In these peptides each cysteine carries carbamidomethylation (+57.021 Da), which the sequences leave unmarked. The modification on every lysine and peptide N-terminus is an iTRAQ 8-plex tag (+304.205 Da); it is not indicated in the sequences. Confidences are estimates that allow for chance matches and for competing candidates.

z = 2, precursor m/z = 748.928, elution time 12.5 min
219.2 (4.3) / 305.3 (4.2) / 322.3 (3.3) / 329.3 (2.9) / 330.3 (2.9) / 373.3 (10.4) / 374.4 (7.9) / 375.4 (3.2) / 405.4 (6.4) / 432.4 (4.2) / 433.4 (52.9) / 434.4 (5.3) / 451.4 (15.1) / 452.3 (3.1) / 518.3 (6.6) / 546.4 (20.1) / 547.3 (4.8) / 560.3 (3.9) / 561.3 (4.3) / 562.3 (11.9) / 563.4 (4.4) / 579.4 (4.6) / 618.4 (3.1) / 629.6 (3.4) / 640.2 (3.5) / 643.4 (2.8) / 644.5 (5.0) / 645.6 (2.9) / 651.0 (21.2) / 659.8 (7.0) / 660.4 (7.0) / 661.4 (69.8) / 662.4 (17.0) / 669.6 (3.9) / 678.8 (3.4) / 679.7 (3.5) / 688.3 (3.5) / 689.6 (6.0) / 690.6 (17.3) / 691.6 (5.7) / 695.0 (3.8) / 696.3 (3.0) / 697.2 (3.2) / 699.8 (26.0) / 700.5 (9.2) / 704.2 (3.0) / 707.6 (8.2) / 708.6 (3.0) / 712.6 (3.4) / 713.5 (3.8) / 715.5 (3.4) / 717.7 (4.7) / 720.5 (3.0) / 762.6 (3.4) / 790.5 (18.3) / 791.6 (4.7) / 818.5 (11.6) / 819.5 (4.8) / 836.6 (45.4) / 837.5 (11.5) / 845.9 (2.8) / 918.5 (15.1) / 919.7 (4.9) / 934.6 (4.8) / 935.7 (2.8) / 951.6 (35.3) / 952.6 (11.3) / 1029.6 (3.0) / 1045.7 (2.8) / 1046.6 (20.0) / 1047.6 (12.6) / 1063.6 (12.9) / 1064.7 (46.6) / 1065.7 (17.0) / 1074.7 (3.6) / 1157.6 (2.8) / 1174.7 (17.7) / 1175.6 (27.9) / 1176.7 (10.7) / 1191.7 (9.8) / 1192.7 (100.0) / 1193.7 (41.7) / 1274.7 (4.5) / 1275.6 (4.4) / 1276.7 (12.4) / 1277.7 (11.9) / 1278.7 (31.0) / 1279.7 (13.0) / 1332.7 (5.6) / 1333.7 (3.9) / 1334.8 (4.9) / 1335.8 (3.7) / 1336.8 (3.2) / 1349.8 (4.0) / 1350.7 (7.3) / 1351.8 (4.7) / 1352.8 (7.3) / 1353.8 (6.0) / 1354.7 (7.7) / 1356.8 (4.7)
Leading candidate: QIDEQQK, 0.99
Modifications: only the fixed ones
Chemical formula: C50[13C]14H109N17[15N]2O21
Calculated monoisotopic mass: 1495.8456 Da
Backbone bonds with an ion: 6 of 6
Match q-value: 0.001
Observed mass: 1495.841 Da
Residues whose order the peaks leave open: none
Annotation:
| m/z | ion |
|---|---|
| 405.4 | a1 |
| 433.4 | b1 |
| 451.4 | y1 |
| 452.3 | y1 isotope |
| 518.3 | a2 |
| 546.4 | b2 |
| 547.3 | b2 isotope |
| 562.3 | y2-NH3 |
| 563.4 | y2-NH3 isotope |
| 579.4 | y2 |
| 643.4 | b3-H2O |
| 644.5 | b3-NH3 |
| 661.4 | b3 |
| 662.4 | b3 isotope |
| 690.6 | y3-NH3 |
| 691.6 | y3-NH3 isotope |
| 707.6 | y3 |
| 708.6 | y3 isotope |
| 790.5 | b4 |
| 791.6 | b4 isotope |
| 818.5 | y4-H2O |
| 836.6 | y4 |
| 837.5 | y4 isotope |
| 918.5 | b5 |
| 919.7 | b5 isotope |
| 934.6 | y5-NH3 |
| 935.7 | y5-NH3 isotope |
| 951.6 | y5 |
| 952.6 | y5 isotope |
| 1029.6 | b6-NH3 |
| 1046.6 | b6 |
| 1064.7 | y6 |
| 1065.7 | y6 isotope |

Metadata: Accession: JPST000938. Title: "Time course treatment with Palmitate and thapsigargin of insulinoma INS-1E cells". The sample was prepared from Rattus rattus. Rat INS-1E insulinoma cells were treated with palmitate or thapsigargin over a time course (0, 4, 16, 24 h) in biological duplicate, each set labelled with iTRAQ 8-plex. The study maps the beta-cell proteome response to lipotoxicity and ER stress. The sample: material: INS-1E insulinoma cells; strain: INS-1E. Protein digestion was performed with trypsin. Instrument = LTQ Orbitrap Velos; fragmentation = CID. Expect fragment mass errors of up to 0.5 m/z.